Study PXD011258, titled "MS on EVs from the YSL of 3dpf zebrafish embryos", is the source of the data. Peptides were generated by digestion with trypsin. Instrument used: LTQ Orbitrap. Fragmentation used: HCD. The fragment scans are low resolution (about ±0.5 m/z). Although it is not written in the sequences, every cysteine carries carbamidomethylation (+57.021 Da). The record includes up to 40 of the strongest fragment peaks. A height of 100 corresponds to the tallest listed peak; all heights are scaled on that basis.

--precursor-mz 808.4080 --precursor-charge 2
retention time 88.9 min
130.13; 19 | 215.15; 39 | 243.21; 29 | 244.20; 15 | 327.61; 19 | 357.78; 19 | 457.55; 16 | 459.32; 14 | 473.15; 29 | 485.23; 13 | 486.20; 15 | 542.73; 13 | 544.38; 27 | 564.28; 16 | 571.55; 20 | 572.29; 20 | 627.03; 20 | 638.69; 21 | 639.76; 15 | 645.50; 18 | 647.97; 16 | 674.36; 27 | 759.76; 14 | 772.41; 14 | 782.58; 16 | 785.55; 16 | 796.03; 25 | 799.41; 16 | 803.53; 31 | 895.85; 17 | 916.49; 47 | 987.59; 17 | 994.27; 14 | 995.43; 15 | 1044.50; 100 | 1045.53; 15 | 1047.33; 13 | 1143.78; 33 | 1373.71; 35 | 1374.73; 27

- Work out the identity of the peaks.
  * 674.36 = y6
* 803.53 = y7
* 916.49 = y8
* 987.59 = y9
* 1044.50 = y10
* 1143.78 = y11
* 1373.71 = y13
* 243.21 = b2
* 473.15 = b4
* 572.29 = b5
* 130.13 = y1-NH3
* 486.20 = y4-H2O
* 215.15 = a2
* 544.38 = a5
* 799.41 = precursor-H2O²⁺
* 1045.53 = y10 13C
* 1374.73 = y13 13C

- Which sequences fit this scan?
  LEDDVGALEGLEEVK (very high, 99%)